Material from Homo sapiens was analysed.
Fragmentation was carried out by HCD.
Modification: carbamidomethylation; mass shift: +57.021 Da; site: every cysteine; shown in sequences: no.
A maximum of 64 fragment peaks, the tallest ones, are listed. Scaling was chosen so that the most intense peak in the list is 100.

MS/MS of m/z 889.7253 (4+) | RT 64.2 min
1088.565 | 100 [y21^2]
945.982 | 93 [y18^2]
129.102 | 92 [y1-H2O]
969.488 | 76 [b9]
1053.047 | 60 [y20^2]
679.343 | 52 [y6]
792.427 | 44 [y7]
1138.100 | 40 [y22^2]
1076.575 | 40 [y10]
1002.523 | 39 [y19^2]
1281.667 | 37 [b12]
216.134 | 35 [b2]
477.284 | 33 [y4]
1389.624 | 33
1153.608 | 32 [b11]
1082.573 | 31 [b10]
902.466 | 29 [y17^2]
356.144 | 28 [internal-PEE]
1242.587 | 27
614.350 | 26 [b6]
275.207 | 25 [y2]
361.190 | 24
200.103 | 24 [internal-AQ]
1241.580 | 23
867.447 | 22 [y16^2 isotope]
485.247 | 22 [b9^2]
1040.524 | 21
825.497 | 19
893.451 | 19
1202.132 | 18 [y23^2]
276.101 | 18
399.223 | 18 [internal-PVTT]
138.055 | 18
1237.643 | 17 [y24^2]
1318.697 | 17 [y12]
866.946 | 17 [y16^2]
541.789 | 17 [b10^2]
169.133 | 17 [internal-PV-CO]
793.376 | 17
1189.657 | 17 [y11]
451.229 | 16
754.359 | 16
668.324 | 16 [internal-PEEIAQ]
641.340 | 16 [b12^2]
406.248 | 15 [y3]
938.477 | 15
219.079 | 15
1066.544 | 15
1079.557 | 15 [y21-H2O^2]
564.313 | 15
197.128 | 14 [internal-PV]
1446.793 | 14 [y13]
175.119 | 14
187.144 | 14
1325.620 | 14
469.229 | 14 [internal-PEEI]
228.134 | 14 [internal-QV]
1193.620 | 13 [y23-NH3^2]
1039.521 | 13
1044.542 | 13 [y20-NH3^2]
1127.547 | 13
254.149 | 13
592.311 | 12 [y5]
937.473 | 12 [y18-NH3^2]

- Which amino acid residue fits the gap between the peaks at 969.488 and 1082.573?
  With a residue mass of 113.084, leucine or isoleucine (L/I) matches the gap of 113.085.

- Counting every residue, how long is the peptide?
  34 residues.

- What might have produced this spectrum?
  SKPVTTPEEIAQVATISANGDKEIGNIISDAMKK
Estimated probability: 0.99